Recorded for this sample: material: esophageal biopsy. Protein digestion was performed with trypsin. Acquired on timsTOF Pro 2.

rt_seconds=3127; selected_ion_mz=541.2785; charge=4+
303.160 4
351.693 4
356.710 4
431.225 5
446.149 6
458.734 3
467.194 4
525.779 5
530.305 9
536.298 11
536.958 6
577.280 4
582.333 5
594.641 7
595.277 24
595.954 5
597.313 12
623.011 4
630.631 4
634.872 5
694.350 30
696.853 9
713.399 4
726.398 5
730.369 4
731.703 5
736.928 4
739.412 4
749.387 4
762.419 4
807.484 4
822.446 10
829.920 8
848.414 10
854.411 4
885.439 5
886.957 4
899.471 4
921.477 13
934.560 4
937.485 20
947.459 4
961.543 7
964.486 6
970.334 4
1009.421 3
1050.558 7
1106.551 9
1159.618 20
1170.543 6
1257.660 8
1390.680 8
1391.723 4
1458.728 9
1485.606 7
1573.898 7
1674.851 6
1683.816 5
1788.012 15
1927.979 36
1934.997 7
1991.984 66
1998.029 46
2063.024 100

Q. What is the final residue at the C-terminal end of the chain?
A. Arginine, symbol R.

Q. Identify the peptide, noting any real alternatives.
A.
* VAGM(ox)LQRPDQLDKVEQYR (very strong)

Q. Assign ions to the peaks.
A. y4 = 595.277 | y5 = 694.350 | y6 = 822.446 | y7 = 937.485 | y8 = 1050.558 | y8^2 = 525.779 | y11 = 1390.680 | y13 = 1674.851 | y15 = 1934.997 | y16 = 1991.984 | y17 = 2063.024 | y4-H2O = 577.280

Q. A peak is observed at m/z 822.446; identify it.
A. You are looking at y6 at m/z 822.446, which corresponds to the last 6 residues (KVEQYR), charge 1+.

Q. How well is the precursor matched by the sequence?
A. We calculate m/z 541.2810, so the error is -4.7 ppm.

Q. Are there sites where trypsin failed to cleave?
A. The number of missed sites is 1: after K13.

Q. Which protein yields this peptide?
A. Exocyst complex component 3 (EXOC3, O60645), residues 16 to 33.